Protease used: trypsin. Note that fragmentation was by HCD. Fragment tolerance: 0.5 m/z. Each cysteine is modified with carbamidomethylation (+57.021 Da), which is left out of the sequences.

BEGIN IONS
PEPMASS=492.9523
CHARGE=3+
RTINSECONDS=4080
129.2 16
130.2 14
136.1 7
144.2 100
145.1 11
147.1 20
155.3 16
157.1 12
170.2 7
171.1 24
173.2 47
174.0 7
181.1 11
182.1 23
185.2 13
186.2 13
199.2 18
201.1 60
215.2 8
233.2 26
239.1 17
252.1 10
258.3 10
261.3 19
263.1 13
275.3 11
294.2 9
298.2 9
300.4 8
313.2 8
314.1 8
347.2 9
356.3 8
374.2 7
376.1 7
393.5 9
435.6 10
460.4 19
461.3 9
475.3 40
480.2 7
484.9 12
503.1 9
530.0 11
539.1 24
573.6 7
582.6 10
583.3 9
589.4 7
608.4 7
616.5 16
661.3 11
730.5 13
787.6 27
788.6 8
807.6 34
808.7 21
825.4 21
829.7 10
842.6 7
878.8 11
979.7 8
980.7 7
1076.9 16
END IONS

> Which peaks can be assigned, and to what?
147.1 is y1 +K, 347.2 is y3 +SL, 460.4 is y4 +L, 573.6 is y5 +I, 807.6 is y7 +PH, 878.8 is y8 +A, 979.7 is y9 +T, 1076.9 is y10 +P, 539.1 is y10^2, 582.6 is y11^2 +S, 201.1 is b2 +AE, 314.1 is b3 +L, 129.2 is y1-H2O, 480.2 is b5-H2O, 173.2 is a2, 808.7 is y7 iso1

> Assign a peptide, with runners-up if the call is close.
AELSPTAPHILSLK
Probability correct: 99%

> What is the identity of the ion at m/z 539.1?
The ion observed at m/z 539.1 is y10^2. It represents the last 10 residues (PTAPHILSLK), charge 2+.

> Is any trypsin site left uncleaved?
None.